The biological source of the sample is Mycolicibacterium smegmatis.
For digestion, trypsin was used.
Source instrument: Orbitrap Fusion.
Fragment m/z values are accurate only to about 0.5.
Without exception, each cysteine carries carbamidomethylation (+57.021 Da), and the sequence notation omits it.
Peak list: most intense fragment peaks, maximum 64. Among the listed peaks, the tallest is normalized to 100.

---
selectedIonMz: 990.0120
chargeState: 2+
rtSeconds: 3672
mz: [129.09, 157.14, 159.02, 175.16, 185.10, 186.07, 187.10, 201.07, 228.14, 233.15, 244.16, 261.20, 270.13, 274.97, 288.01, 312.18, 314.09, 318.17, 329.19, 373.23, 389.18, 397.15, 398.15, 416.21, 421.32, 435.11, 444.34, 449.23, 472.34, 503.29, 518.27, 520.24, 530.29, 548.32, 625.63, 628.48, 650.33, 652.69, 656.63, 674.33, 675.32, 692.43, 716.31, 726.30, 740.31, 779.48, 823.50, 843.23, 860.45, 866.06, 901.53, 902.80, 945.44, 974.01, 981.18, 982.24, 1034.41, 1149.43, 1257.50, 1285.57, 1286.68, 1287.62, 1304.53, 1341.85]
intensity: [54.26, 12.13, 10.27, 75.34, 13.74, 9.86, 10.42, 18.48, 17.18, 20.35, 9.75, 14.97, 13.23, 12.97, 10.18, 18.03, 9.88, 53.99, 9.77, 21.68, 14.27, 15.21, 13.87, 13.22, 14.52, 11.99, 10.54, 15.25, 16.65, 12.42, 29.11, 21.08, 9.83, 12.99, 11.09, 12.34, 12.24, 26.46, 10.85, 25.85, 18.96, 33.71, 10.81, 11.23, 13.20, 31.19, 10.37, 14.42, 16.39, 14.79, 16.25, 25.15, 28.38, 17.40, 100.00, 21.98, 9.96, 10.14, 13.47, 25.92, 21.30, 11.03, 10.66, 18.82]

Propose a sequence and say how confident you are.
FLGMVKPGDQVDFRVDR
Estimated confidence: confident, 99%
Could also be: -

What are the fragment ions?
[(157.14, "y1-H2O"), (175.16, "y1"), (233.15, "a2"), (261.20, "b2"), (318.17, "b3"), (389.18, "y3"), (421.32, "a4"), (449.23, "b4"), (520.24, "a5"), (530.29, "b5-H2O"), (548.32, "b5"), (674.33, "y5-H2O"), (692.43, "y5"), (945.44, "b9"), (981.18, "prec-H2O^2"), (1034.41, "y8"), (1149.43, "y9"), (1285.57, "y11-H2O"), (1286.68, "y11-H2O isotope")]

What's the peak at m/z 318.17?
The ion b3 accounts for m/z 318.17: the first 3 residues (FLG), charge 1+.

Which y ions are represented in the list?
y1, y3, y5, y8 and y9.